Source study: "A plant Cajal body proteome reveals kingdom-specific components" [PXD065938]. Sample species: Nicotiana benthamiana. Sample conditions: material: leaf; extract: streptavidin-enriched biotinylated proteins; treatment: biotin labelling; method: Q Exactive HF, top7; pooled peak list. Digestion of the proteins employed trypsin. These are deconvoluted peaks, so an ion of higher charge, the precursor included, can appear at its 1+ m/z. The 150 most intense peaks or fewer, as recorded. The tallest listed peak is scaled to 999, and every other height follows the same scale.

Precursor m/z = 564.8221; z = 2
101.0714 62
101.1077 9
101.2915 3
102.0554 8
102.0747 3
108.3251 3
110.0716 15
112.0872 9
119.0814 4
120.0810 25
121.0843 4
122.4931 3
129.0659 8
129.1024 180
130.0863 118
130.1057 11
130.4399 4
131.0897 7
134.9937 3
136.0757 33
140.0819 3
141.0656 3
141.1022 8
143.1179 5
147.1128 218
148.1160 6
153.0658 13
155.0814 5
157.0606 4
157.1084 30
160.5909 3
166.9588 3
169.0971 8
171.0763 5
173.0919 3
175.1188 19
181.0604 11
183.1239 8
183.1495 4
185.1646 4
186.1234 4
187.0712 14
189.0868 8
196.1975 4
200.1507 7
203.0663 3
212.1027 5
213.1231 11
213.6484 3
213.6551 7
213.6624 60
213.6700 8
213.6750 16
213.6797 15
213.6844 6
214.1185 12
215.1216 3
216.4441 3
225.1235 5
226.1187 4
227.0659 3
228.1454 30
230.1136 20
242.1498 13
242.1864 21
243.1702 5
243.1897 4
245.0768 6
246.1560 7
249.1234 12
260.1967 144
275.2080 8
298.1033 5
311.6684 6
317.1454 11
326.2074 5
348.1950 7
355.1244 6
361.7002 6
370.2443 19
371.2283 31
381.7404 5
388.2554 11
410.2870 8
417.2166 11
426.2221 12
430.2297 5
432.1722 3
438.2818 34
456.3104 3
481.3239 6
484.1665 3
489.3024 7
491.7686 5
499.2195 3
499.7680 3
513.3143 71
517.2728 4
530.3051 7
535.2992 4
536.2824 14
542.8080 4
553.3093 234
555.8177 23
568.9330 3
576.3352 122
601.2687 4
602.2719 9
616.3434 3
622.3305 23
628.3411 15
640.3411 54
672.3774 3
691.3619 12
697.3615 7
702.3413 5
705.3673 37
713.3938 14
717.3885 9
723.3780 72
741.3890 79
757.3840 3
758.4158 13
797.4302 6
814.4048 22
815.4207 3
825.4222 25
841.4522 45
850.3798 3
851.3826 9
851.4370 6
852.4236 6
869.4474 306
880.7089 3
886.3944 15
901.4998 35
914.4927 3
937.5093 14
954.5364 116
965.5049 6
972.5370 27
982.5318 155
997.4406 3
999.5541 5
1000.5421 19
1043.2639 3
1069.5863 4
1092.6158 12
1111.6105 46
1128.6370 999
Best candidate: RAPIDSTQLK
ID confidence: near certain
Modifications: none
Molecular formula: C48H85N15O16
Precursor error: -0.2 ppm
Intensity explained: 79%
Neutral mass: 1127.630 Da
Fragment matches: immonium Q = 101.0714, immonium K = 101.1077, immonium R-17 = 112.0872, y1-18 = 129.1024, y1-17 = 130.0863, y1-18 iso1 = 130.1057, y1-17 iso1 = 131.0897, int. AP-28 = 141.1022, y1 = 147.1128, y1 iso1 = 148.1160, int. AP = 169.0971, int. ST-18 = 171.0763, int. ST = 189.0868, a2 = 200.1507, int. DS = 203.0663, int. TQ-18 = 212.1027, b2 = 228.1454, int. TQ = 230.1136, int. QL = 242.1498, y2-18 = 242.1864, y2-17 = 243.1702, y2-18 iso1 = 243.1897, y2 = 260.1967, b6-18^2 = 311.6684, int. STQ = 317.1454, y3-18 = 370.2443, y3-17 = 371.2283, y3 = 388.2554, a4 = 410.2870, b8-18^2 = 426.2221, int. STQL = 430.2297, int. DSTQ = 432.1722, b4 = 438.2818, y4 = 489.3024, b9^2 = 491.7686, b5-18 = 535.2992, b5-17 = 536.2824, b5 = 553.3093, precursor-18^2 = 555.8177, y5 = 576.3352, b6-18 = 622.3305, b6 = 640.3411, y6 = 691.3619, a7 = 713.3938, b7-18 = 723.3780, b7 = 741.3890, a8 = 841.4522, b8-18 = 851.4370, b8-17 = 852.4236, b8 = 869.4474, y8 = 901.4998, a9 = 954.5364, b9-17 = 965.5049, y9 = 972.5370, b9 = 982.5318, precursor = 1128.6370